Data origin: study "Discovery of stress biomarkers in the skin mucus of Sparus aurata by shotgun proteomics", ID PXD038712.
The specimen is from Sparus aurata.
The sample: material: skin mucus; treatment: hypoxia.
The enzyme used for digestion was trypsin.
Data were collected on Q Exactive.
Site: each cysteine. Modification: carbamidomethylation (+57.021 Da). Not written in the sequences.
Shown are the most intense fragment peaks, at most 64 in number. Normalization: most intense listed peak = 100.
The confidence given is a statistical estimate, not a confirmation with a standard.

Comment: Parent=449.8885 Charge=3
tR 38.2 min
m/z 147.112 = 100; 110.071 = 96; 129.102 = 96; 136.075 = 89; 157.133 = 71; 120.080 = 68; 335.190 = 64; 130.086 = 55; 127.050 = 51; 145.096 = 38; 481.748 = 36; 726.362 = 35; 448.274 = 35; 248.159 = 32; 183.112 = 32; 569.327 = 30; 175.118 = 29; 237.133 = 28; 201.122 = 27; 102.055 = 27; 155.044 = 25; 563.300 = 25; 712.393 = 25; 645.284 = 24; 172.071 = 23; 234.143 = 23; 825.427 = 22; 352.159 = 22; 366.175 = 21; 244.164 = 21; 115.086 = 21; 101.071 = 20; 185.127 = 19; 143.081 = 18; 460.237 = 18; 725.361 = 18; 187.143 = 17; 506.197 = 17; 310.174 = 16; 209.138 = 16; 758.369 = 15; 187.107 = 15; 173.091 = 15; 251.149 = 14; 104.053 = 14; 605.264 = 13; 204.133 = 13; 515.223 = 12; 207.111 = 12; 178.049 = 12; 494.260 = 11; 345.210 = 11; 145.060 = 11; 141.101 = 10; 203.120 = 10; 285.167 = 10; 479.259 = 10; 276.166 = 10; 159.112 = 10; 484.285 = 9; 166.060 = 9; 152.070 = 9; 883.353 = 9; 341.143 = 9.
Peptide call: GNDVHVYDISTK [confident]
Modified residues: none
Calculated mass: 1346.6466 Da
Source protein: Hemopexin (hpxb, A0A671UCQ0)
Protein's organism: Sparus aurata
Observed mass: 1346.644 Da
Annotation: Imm-H 110.071; y1-H2O 129.102; y1-NH3 130.086; Imm-Y 136.075; y1 147.112; b2-NH3 155.044; b2 172.071; y2 248.159; y3 335.190; int(DVH) 352.159; y4 448.274; y8++ 481.748; b5-NH3 506.197; int(HVYD) 515.223; y5 563.300; b6-NH3 605.264; y6 726.362; y7 825.427; b8-NH3 883.353